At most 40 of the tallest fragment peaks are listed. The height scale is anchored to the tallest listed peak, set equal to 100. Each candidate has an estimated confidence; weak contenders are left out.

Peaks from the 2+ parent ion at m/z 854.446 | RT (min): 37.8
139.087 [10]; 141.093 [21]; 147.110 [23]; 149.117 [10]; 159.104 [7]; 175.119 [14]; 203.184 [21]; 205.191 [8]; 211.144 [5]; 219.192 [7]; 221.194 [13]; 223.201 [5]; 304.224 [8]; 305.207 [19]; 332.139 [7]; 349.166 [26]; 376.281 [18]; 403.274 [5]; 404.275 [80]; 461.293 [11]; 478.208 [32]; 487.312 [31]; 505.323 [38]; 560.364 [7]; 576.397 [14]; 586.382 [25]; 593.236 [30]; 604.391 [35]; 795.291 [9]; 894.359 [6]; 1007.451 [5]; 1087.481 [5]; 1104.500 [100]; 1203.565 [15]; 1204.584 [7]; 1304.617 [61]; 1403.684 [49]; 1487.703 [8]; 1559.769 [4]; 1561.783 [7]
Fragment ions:
175.119: y1 +R
349.166: y2 +C(pam)
478.208: y3 +E
593.236: y4 +D
795.291: y6 +SD
894.359: y7 +V
1007.451: y8 +I
1104.500: y9 +P
1203.565: y10 +V
1304.617: y11 +T
404.275: b1 +(itraq8)-V
505.323: b2 +T
604.391: b3 +V
332.139: y2-NH3
1087.481: y9-NH3
487.312: b2-H2O
586.382: b3-H2O
376.281: a1
576.397: a3
211.144: int. PI
Interpretation: (itraq8)-VTVPIVSDDEC(pam)R
Reliability: 90%
Neutral mass: 1706.877 Da

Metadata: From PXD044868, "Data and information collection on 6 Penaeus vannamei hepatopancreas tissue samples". This sample is of Penaeus vannamei origin. Experimental condition: material: hepatopancreas; treatment: white spot syndrome virus infection; time: 12 h post infection. Digestion: trypsin. The mass spectrometer used for acquisition was Q Exactive HF.